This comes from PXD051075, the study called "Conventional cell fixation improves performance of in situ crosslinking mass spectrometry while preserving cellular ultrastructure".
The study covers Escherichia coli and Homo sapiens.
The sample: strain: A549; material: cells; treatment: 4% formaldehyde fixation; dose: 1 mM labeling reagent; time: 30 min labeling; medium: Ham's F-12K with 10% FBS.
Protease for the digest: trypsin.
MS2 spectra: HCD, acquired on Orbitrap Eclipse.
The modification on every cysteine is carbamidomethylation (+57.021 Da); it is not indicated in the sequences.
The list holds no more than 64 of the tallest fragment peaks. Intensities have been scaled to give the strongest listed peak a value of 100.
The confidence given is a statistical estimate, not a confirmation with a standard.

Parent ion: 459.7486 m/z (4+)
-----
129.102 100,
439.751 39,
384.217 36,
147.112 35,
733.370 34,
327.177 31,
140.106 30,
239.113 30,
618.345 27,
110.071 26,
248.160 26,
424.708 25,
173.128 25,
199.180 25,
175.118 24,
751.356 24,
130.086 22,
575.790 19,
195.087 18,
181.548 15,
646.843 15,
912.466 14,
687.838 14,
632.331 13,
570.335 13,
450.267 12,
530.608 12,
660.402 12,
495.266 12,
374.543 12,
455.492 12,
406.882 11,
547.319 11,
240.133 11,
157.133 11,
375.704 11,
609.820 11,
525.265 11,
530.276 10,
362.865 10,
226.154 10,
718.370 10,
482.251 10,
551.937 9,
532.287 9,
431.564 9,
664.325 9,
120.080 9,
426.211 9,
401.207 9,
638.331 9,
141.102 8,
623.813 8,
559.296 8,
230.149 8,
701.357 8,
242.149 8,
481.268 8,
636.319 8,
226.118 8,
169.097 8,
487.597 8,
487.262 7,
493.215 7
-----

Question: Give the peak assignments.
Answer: y1 = 147.112; y2 = 248.160; y5 = 618.345; y6 = 733.370; y9+++ = 362.865; b5++ = 327.177; b6++ = 375.704; b7++ = 439.751; b10++ = 609.820; b10+++ = 406.882; b11++ = 638.331; b12+++ = 487.262; b13+++ = 530.276; y1-H2O = 129.102; y1-NH3 = 130.086; y2-H2O = 230.149; b5-NH3 = 636.319; prec-NH3++++ = 455.492; b12+++ isotope = 487.597; b13+++ isotope = 530.608

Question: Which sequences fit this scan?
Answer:
1) RRPENPKPQDGK[Propionyl]ETK: 0.90

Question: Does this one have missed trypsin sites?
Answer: Missed cleavage count: 1; located after R1.

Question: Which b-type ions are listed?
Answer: b5, b6, b7, b10, b11, b12 and b13.